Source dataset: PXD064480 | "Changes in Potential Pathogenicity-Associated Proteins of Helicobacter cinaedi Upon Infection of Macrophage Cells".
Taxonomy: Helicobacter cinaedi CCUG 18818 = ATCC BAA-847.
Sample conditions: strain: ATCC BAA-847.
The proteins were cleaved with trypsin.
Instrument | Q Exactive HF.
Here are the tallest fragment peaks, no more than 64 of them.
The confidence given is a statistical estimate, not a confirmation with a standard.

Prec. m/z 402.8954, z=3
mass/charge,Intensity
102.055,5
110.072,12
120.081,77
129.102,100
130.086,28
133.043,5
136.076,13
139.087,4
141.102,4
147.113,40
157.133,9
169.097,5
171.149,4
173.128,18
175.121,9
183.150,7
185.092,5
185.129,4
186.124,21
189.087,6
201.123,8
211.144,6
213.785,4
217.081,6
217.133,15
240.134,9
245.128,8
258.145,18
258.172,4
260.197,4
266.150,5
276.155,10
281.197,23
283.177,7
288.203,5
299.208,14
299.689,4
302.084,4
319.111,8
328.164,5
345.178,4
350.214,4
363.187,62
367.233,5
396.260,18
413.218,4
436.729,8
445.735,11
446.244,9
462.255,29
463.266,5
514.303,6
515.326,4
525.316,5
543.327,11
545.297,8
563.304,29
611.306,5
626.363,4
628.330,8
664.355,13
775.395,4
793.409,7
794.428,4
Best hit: GKLPFTTVSEK 0.99
Modified residues: none | Calculated mass: 1205.6656 Da | Matched intensity: 77% | Bonds covered: 9 of 10 | Species: Helicobacter cinaedi | Observed mass: 1205.664 Da
Fragment assignments:
immonium E: 102.06
immonium F: 120.08
y1-H2O+: 129.10
y1-NH3+: 130.09
b3-H2O++: 141.10
y1+: 147.11
b2-NH3+: 169.10
int TV-CO: 173.13
int LP-CO: 183.15
b2+: 186.12
int SE-CO: 189.09
int TV: 201.12
int LP: 211.14
int SE: 217.08
int PF-CO: 217.13
int PF: 245.13
y2-H2O+: 258.15
y2+: 276.16
b3-H2O+: 281.20
b3+: 299.21
y3-H2O+: 345.18
y3+: 363.19
b4+: 396.26
y8-H2O++: 445.74
y4+: 462.26
b5-H2O+: 525.32
b5+: 543.33
y5-H2O+: 545.30
y5+: 563.30
b6-H2O+: 626.36
y6+: 664.36
y7-H2O+: 793.41